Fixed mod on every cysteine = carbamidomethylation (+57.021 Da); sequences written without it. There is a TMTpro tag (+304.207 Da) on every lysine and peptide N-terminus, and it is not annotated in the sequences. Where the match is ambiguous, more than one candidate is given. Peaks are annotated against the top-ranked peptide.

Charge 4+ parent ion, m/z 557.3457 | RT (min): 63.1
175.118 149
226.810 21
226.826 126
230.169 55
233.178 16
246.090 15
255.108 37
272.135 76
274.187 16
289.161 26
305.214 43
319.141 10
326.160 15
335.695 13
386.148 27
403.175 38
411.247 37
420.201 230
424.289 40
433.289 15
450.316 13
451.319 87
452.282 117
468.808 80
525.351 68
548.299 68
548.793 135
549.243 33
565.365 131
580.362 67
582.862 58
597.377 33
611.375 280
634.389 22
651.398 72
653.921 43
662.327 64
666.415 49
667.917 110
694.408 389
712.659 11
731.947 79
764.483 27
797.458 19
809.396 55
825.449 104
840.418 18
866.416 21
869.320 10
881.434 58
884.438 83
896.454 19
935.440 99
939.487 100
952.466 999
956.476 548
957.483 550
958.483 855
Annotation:
mz,ion
451.32,y1 +K
580.36,y2 +E
651.40,y3 +A
764.48,y4 +I
433.29,b3^2 +KGA
468.81,b4^2 +A
525.35,b5^2 +L
582.86,b6^2 +N(deam)
611.38,b7^2 +G
667.92,b8^2 +I
731.95,b9^2 +Q
424.29,b3-H2O^2
305.21,cleaved tag
Suggested sequence: KGAALN(deam)GIQIAEK
Conf.: strong, 90%
Precursor error: -1.3 ppm
Explained intensity: 16%
Backbone bonds with an ion: 10 of 12
Order not shown by the fragments: K1-A3

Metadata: Proteins were digested with trypsin. The instrument used was Orbitrap Fusion Lumos.